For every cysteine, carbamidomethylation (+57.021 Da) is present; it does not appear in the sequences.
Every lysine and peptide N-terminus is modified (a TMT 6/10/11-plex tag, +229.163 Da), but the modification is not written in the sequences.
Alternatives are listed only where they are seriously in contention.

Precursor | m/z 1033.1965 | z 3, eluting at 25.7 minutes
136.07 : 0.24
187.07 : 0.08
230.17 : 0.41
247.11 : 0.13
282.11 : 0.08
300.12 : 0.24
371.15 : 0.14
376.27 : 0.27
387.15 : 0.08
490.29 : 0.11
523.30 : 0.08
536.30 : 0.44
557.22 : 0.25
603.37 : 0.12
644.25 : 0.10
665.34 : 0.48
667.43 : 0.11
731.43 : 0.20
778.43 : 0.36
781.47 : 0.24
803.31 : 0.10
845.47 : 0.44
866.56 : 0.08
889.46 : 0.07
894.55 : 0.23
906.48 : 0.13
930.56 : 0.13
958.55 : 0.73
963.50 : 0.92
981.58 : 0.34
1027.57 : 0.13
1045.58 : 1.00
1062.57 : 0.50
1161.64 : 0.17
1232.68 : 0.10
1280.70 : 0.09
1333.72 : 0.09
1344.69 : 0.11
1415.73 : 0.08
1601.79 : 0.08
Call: LM(ox)LQNISPSDAGEYTAVVGQLECK
Confidence in the match: 99%
PTMs: oxidation on M2
Molecular formula: C128[13C]8H223N31[15N]2O44S2
Matched intensity: 95%
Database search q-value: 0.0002
Neutral mass: 3096.568 Da
Order taken from the database: L1-M2, P8-D10, G12-E13
Explained peaks: y1 (376.27) | y2 (536.30) | y3 (665.34) | y4 (778.43) | y5 (906.48) | y6 (963.50) | y7 (1062.57) | y8 (1161.64) | y9 (1232.68) | y10 (1333.72) | b2 (490.29) | b3 (603.37) | b4 (731.43) | b5 (845.47) | b6 (958.55) | b7 (1045.58) | b10 (1344.69) | b11 (1415.73) | b13 (1601.79) | y5-NH3 (889.46) | b4-CH4SO (667.43) | b5-CH4SO (781.47) | b6-CH4SO (894.55) | b7-CH4SO (981.58) | b7-H2O (1027.57) | b10-CH4SO (1280.70) | a6 (930.56) | internal DA (187.07) | internal PSD-H2O (282.11) | internal PSD (300.12) | internal PSDA (371.15) | internal SPSD (387.15) | internal PSDAGE (557.22) | imm. Y (136.07) | intact tag (230.17)

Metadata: Proteolytic enzyme: trypsin. The technique used to fragment the peptides was HCD.